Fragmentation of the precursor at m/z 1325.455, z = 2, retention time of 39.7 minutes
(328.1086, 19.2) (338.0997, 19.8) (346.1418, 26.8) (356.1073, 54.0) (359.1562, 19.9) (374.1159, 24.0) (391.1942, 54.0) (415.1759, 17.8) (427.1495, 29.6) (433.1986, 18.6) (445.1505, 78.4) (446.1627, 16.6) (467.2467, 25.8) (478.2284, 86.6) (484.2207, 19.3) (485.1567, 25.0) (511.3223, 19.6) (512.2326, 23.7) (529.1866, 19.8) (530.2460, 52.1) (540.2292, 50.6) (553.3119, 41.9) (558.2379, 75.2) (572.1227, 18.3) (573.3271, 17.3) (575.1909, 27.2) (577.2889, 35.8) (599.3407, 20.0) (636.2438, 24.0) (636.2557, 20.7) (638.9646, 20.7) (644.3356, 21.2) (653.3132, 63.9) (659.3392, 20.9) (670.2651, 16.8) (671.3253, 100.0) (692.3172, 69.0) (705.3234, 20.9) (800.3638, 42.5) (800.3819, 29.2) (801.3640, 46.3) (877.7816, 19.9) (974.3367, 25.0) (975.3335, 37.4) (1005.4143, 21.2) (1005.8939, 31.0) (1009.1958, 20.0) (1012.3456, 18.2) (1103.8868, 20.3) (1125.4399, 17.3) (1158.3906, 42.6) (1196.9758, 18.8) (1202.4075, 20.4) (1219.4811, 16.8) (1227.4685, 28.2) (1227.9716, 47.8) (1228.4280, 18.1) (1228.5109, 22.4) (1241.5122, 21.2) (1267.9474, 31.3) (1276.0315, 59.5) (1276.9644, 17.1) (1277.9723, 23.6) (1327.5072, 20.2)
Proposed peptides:
- EEDALLENGS(+79.97)QS(+79.97)NES(+79.97)DDVSTDR: 0.90
Chemical formula: C93H151N28O56P3 | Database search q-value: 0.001 | Protein's organism: Homo sapiens | Order taken from the database: E1-D3, N8-E14, S15-D16, T20-R22
Assignments:
(328.1086, 19.2)(none) (338.0997, 19.8)(none) (346.1418, 26.8)(none) (356.1073, 54.0)(b3-H2O) (359.1562, 19.9)(none) (374.1159, 24.0)(b3) (391.1942, 54.0)(y3) (415.1759, 17.8)(none) (427.1495, 29.6)(b4-H2O) (433.1986, 18.6)(none) (445.1505, 78.4)(b4) (446.1627, 16.6)(none) (467.2467, 25.8)(none) (478.2284, 86.6)(y4) (484.2207, 19.3)(none) (485.1567, 25.0)(none) (511.3223, 19.6)(none) (512.2326, 23.7)(none) (529.1866, 19.8)(none) (530.2460, 52.1)(a5) (540.2292, 50.6)(b5-H2O) (553.3119, 41.9)(none) (558.2379, 75.2)(b5) (572.1227, 18.3)(none) (573.3271, 17.3)(none) (575.1909, 27.2)(none) (577.2889, 35.8)(y5) (599.3407, 20.0)(none) (636.2438, 24.0)(none) (636.2557, 20.7)(none) (638.9646, 20.7)(none) (644.3356, 21.2)(none) (653.3132, 63.9)(b6-H2O) (659.3392, 20.9)(none) (670.2651, 16.8)(none) (671.3253, 100.0)(b6) (692.3172, 69.0)(y6) (705.3234, 20.9)(none) (800.3638, 42.5)(b7) (800.3819, 29.2)(none) (801.3640, 46.3)(none) (877.7816, 19.9)(none) (974.3367, 25.0)(y8) (975.3335, 37.4)(none) (1005.4143, 21.2)(y9-H3PO4) (1005.8939, 31.0)(none) (1009.1958, 20.0)(none) (1012.3456, 18.2)(none) (1103.8868, 20.3)(none) (1125.4399, 17.3)(none) (1158.3906, 42.6)(none) (1196.9758, 18.8)(none) (1202.4075, 20.4)(none) (1219.4811, 16.8)(none) (1227.4685, 28.2)(none) (1227.9716, 47.8)(none) (1228.4280, 18.1)(none) (1228.5109, 22.4)(none) (1241.5122, 21.2)(none) (1267.9474, 31.3)(none) (1276.0315, 59.5)(none) (1276.9644, 17.1)(none) (1277.9723, 23.6)(none) (1327.5072, 20.2)(none)

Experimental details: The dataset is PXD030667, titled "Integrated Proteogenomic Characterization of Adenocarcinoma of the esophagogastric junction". Organism of origin: Homo sapiens. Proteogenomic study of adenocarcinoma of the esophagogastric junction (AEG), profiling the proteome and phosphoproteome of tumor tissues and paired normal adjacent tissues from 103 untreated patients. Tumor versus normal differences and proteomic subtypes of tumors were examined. The protease used was trypsin. Acquisition was done on autoflex.